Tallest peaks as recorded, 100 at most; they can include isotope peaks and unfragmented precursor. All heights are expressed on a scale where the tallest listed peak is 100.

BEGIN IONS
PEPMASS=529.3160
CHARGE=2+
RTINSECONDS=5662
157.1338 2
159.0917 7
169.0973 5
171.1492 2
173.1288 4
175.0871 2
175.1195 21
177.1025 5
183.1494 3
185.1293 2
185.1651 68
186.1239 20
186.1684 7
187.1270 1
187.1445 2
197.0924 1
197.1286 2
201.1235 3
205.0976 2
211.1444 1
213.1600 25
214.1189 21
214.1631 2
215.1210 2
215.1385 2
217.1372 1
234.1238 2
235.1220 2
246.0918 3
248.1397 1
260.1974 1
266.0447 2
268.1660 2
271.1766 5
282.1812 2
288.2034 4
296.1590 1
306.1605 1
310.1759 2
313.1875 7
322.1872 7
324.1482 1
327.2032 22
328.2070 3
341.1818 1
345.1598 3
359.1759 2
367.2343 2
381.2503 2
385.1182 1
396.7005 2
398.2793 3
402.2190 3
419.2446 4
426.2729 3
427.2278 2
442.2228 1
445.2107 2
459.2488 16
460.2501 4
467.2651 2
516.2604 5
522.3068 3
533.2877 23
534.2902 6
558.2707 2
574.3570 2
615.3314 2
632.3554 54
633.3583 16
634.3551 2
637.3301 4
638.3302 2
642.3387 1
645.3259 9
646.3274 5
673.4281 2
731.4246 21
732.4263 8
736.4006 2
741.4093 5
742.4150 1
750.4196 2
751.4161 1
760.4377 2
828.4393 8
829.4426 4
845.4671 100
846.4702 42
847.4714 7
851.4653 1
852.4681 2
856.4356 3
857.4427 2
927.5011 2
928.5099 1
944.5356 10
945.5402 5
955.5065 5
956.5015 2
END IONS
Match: LVNVVNMIR (almost certain, 99%)
Error: +5.7 ppm
Matched intensity: 77%
Cleavages seen: 8 of 8
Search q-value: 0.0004
Precursor neutral mass: 1056.617 Da
Residues the ladder does not order: none
Annotated peaks: y1 (175.1195), a2 (185.1651), int. VN-CO (186.1239), a2+i (186.1684), int. VN-CO+i (187.1270), b2 (213.1600), int. VN (214.1189), b2+i (214.1631), int. VN+i (215.1210), int. NM (246.0918), y2-NH3 (271.1766), y2 (288.2034), b3-NH3 (310.1759), int. VNV (313.1875), b3 (327.2032), b3+i (328.2070), int. VNM (345.1598), int. NMI (359.1759), a4 (398.2793), y3-NH3 (402.2190), y3 (419.2446), b4 (426.2729), int. NVVN (427.2278), y4-NH3 (516.2604), y4 (533.2877), y4+i (534.2902), y5-NH3 (615.3314), y5 (632.3554), y5+i (633.3583), y6 (731.4246), y6+i (732.4263), y7-NH3 (828.4393), y7-NH3+i (829.4426), y7 (845.4671), y7+i (846.4702), y7+2i (847.4714), y8-NH3 (927.5011), y8-NH3+i (928.5099), y8 (944.5356), y8+i (945.5402)

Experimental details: Digest: trypsin. Instrument = Q Exactive.